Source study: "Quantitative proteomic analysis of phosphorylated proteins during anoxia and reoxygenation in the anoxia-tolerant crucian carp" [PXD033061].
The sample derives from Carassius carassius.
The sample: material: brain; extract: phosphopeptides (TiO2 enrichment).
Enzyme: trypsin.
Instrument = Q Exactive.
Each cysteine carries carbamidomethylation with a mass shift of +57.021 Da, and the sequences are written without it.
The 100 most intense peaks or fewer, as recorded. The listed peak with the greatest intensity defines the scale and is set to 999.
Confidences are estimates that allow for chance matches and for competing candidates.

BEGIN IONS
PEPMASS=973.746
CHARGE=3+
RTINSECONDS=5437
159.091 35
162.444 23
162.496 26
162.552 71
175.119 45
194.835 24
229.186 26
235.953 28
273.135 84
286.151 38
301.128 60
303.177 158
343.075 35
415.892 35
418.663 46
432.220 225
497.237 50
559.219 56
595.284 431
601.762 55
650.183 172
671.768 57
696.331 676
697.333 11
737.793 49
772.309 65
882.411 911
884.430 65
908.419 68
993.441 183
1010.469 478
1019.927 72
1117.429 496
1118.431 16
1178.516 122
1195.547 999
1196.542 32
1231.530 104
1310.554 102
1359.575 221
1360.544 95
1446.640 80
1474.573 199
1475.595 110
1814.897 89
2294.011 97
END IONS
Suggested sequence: NWDDRSNNDLEDSYGQQWTYEQR
Probability correct: 0.99
Monoisotopic mass: 2918.2128 Da; Matched intensity: 76%; Backbone bonds with an ion: 11 of 22; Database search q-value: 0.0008; Precursor neutral mass: 2918.216 Da; Termini: one end was not made by the enzyme; Order not shown by the fragments: N1-W2, D3-D9, L10-D12, S13-Y14, G15-Q16
Interpreted peaks:
- 1195.55: y9
- 882.41: y6
- 696.33: y5
- 1117.43: b9
- 1010.47: y7
- 595.28: y4
- 432.22: y3
- 1474.57: b12
- 993.44: y7-NH3
- 303.18: y2
- 1178.52: y9-NH3
- 273.14: a2
- 772.31: b13-H2O²⁺
- 301.13: b2
- 671.77: b11-NH3²⁺
- 559.22: b9²⁺
- 737.79: b12²⁺
- 175.12: y1
- 286.15: y2-NH3
- 159.09: imm(W)
- 1196.54: y9+i
- 1118.43: b9+i
- 697.33: y5+i